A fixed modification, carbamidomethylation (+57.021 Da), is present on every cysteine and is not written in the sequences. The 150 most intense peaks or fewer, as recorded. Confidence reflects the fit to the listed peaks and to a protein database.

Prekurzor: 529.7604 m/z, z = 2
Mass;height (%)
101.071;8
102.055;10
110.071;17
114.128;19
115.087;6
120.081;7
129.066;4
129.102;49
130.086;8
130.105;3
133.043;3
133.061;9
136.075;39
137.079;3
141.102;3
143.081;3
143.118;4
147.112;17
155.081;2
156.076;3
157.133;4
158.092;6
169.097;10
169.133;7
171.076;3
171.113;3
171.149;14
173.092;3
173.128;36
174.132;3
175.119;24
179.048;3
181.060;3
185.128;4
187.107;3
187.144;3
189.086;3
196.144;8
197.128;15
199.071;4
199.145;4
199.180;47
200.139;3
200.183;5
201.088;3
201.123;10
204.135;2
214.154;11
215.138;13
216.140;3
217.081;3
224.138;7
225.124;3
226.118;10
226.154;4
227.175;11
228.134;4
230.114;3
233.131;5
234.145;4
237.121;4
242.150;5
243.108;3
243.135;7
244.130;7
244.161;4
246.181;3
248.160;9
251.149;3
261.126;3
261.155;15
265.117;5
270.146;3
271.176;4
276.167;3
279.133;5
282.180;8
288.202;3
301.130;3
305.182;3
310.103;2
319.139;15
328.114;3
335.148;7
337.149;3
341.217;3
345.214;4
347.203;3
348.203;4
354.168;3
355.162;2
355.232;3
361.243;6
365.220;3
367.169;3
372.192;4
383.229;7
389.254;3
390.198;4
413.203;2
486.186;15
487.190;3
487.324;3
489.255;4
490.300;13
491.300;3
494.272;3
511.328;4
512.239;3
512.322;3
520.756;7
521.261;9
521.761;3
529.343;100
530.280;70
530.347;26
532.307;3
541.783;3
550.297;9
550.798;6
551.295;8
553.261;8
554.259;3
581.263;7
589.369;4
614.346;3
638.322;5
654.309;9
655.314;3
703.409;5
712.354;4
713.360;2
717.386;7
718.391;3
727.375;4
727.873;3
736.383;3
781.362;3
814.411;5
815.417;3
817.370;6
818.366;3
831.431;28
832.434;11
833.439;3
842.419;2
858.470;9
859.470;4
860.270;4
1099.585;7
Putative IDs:
1. QLYTYENK | 0.99
Elemental formula: C48H71N11O16
Explained intensity: 19%
Bond coverage: 6 of 7
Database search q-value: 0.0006
Observed mass: 1057.506 Da
Fragment annotation: 147.112 [y1] | 261.155 [y2] | 390.198 [y3] | 553.261 [y4] | 654.309 [y5] | 817.370 [y6] | 242.150 [b2] | 129.102 [y1-H2O] | 130.086 [y1-NH3] | 244.130 [y2-NH3] | 224.138 [b2-H2O] | 225.124 [b2-NH3] | 101.071 [a1] | 214.154 [a2] | 520.756 [prec-H2O++] | 102.055 [imm. E] | 136.075 [imm. Y] | 130.105 [y1-H2O isotope] | 137.079 [imm. Y isotope] | 554.259 [y4 isotope] | 655.314 [y5 isotope]

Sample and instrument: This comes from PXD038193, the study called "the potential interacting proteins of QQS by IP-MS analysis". This sample is of Arabidopsis thaliana origin. Recorded for this sample: material: anthers; time: flower stage 12-15; genotype: QQS overexpression (35S:QQS-Flag); extract: anti-FLAG immunoprecipitation. Peptides were generated by digestion with trypsin. Instrument: LTQ (fragmentation by HCD).